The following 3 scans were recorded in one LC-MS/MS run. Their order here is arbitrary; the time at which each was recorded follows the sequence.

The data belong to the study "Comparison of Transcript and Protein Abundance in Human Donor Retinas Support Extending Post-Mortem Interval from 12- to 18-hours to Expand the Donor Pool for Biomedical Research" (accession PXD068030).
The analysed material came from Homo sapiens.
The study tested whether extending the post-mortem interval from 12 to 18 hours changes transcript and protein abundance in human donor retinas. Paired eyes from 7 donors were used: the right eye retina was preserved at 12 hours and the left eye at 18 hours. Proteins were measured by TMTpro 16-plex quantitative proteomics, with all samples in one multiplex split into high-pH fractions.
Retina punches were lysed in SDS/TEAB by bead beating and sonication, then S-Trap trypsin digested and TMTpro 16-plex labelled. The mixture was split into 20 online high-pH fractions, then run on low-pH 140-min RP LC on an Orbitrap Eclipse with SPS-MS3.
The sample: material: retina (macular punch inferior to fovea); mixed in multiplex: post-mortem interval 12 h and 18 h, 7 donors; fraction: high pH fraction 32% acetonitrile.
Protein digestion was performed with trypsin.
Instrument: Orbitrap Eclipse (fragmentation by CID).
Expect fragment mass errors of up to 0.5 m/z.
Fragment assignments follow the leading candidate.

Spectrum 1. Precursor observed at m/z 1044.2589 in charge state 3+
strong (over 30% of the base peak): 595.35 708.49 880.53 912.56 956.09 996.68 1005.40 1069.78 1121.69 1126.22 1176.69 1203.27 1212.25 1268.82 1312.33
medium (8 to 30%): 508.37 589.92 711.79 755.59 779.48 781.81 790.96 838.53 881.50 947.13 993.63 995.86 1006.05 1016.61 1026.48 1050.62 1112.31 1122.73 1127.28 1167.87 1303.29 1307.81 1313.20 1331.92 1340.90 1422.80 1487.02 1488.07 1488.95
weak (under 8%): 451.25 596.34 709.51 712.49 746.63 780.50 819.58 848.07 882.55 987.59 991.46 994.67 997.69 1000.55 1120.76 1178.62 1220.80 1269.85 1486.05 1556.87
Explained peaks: 451.25 (y1 +K(+304.21)), 508.37 (y2 +G), 595.35 (y3 +S), 708.49 (y4 +I), 779.48 (y5 +A), 880.53 (y6 +T), 993.63 (y7 +I), 1050.62 (y8 +G), 1121.69 (y9 +A), 1220.80 (y10 +V), 1307.81 (y11 +S), 838.53 (b2 +(+304.21)-TK(+304.21)), 1178.62 (b5 +PQD), 589.92 (b5++), 1422.80 (b7 +MI), 711.79 (b7++), 755.59 (b8++ +S), 790.96 (b9++ +A), 819.58 (b10++ +G), 848.07 (b11++ +G), 912.56 (b12++ +E), 956.09 (b13++ +S), 1005.40 (b14++ +V), 1069.78 (b16++ +AG), 1126.22 (b17++ +I), 1176.69 (b18++ +T), 1212.25 (b19++ +A), 1268.82 (b20++ +I), 1312.33 (b21++ +S), 1340.90 (b22++ +G), 947.13 (b13-H2O++), 996.68 (b14-H2O++), 1167.87 (b18-H2O++), 1203.27 (b19-H2O++), 1303.29 (b21-H2O++), 1331.92 (b22-H2O++), 596.34 (y3 13C), 709.51 (y4 13C), 780.50 (y5 13C), 881.50 (y6 13C), 994.67 (y7 13C), 1122.73 (y9 13C)
Suggested sequence: (+304.21)-TK(+304.21)PQDMISAGGESVAGITAISGK(+304.21)
Est. probability: 99%
Also possible: none in contention
RT (min): 71.0

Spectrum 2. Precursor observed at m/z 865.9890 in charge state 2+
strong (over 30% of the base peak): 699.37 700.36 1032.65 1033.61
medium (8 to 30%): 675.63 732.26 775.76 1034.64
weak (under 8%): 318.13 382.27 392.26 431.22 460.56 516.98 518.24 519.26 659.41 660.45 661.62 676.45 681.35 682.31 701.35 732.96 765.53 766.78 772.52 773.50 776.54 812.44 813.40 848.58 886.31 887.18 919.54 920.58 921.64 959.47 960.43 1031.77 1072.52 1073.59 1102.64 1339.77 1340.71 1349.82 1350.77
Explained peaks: 382.27 (y3 +LSY), 699.37 (y6 +PGY), 812.44 (y7 +I), 959.47 (y8 +F), 1072.52 (y9 +I), 1339.77 (y12 +PGI), 392.26 (b1 +(+304.21)-S), 659.41 (b4 +PGI), 772.52 (b5 +I), 919.54 (b6 +F), 1032.65 (b7 +I), 1349.82 (b10 +PGY), 681.35 (y6-H2O), 518.24 (a3), 660.45 (b4 13C), 682.31 (y6-H2O 13C), 700.36 (y6 13C), 773.50 (b5 13C), 920.58 (b6 13C), 1033.61 (b7 13C)
Suggested sequence: (+304.21)-SPGIIFIPGYLSY
Est. probability: 99%
Also possible: none in contention
RT (min): 109.0

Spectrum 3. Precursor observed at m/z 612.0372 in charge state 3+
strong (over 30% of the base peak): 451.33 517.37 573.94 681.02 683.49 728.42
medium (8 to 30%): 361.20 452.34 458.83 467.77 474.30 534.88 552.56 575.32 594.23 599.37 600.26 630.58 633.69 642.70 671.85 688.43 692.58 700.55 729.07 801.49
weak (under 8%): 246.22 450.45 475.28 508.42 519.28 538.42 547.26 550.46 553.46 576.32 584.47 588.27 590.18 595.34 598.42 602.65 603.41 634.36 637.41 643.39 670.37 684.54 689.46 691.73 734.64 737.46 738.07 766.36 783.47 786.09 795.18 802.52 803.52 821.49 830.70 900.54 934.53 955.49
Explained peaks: 246.22 (y2 +AR), 361.20 (y3 +D), 474.30 (y4 +L), 575.32 (y5 +T), 688.43 (y6 +L), 801.49 (y7 +L), 900.54 (y8 +V), 519.28 (b2 +(+304.21)-TL), 821.49 (b6), 934.53 (b7 +L), 467.77 (b7++), 517.37 (b8++ +V), 573.94 (b9++ +L), 630.58 (b10++ +L), 681.02 (b11++ +T), 737.46 (b12++ +L), 670.37 (y6-H2O), 783.47 (y7-H2O), 458.83 (b7-H2O++), 671.85 (b11-H2O++), 728.42 (b12-H2O++), 475.28 (y4 13C), 576.32 (y5 13C), 689.46 (y6 13C), 802.52 (y7 13C)
Suggested sequence: (+304.21)-TLTGGSLVLLTLDAR
Est. probability: 99%
Also possible: none in contention
RT (min): 87.7